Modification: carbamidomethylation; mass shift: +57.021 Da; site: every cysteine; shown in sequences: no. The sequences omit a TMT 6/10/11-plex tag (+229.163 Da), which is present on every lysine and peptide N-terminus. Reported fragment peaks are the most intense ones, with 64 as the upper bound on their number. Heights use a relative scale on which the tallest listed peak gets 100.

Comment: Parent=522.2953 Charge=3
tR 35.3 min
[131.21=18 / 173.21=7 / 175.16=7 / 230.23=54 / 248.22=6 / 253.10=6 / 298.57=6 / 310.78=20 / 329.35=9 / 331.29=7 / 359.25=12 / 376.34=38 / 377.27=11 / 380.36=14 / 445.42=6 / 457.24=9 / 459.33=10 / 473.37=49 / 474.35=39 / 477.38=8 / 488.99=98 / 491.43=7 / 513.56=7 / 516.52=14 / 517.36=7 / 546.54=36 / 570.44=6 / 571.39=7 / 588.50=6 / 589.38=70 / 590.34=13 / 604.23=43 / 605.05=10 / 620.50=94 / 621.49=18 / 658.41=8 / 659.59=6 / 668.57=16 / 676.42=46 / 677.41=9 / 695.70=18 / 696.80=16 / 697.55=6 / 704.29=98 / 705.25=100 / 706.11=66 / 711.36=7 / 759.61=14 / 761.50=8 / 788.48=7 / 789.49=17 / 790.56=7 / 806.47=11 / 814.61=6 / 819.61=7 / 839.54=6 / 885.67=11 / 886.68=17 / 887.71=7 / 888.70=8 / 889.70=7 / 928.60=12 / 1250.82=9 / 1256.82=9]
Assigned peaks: [(376.34, "y1"), (620.50, "y3"), (310.78, "y3(2+)"), (445.42, "y5(2+)"), (488.99, "y6(2+)"), (546.54, "y7(2+)"), (604.23, "y8(2+)"), (589.38, "b3"), (676.42, "b4"), (789.49, "b5"), (473.37, "b6(2+)"), (759.61, "y4-NH3"), (571.39, "b3-H2O"), (658.41, "b4-H2O"), (928.60, "b6-NH3"), (331.29, "a1"), (761.50, "a5"), (516.52, "precursor-H2O(3+)"), (377.27, "y1 isotope"), (590.34, "b3 isotope"), (621.49, "y3 isotope"), (677.41, "b4 isotope"), (790.56, "b5 isotope")]
Interpretation: EDDSIRPFK - 0.99
Modifications: only the fixed ones
Molecular formula: C64[13C]8H115N15[15N]2O21
Theoretical neutral mass: 1563.8663 Da
Share of listed intensity explained: 49%
Bond coverage: 7 of 8
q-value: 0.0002

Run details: The specimen is from Homo sapiens. Digestion enzyme: trypsin. Instrument = Orbitrap Fusion; fragmentation = HCD. MS2 resolution: low (0.5 m/z tolerance).